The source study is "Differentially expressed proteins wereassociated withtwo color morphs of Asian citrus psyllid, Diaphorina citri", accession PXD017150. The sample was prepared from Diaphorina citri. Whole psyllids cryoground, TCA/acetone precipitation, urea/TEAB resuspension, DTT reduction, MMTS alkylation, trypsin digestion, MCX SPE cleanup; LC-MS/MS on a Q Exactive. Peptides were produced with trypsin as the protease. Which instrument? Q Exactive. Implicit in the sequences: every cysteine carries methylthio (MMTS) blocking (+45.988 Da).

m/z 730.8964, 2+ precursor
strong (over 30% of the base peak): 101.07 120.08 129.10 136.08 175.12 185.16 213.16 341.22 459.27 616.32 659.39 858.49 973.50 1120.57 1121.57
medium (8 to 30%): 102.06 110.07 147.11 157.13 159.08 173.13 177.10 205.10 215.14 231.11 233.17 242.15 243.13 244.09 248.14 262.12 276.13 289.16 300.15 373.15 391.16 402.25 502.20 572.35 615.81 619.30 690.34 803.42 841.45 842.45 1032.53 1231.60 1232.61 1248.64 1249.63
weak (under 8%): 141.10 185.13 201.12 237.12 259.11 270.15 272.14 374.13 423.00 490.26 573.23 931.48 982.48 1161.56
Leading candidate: VIQFDQASLGLNR
Estimated probability: 99%
Mods: none
Elemental formula: C64H105N19O20
Theoretical neutral mass: 1459.7783 Da
Share of listed intensity explained: 63%
Bond coverage: 10 of 12
From protein: Neprilysin-2-like (LOC103520151, A0A3Q0JFC5)
Residues: 258-270
Organism: Diaphorina citri
Measured neutral mass: 1459.778 Da
Stretches of unproven order: V1-I2, Q6-A7
Identified fragments:
immonium Q: 101.07
immonium F: 120.08
internal AS: 159.08
internal SL-CO: 173.13
y1: 175.12
a2: 185.16
internal SL: 201.12
b2: 213.16
internal IQ: 242.15
internal DQ: 244.09
internal QF-CO: 248.14
y2-NH3: 272.14
internal QF: 276.13
y2: 289.16
b3: 341.22
internal QFD: 391.16
y3: 402.25
y4: 459.27
y5: 572.35
y11-H2O^2: 615.81
y6: 659.39
y8-NH3: 841.45
y8: 858.49
y9: 973.50
y10: 1120.57
y10 M+1: 1121.57
y11-NH3: 1231.60
y11-NH3 M+1: 1232.61
y11: 1248.64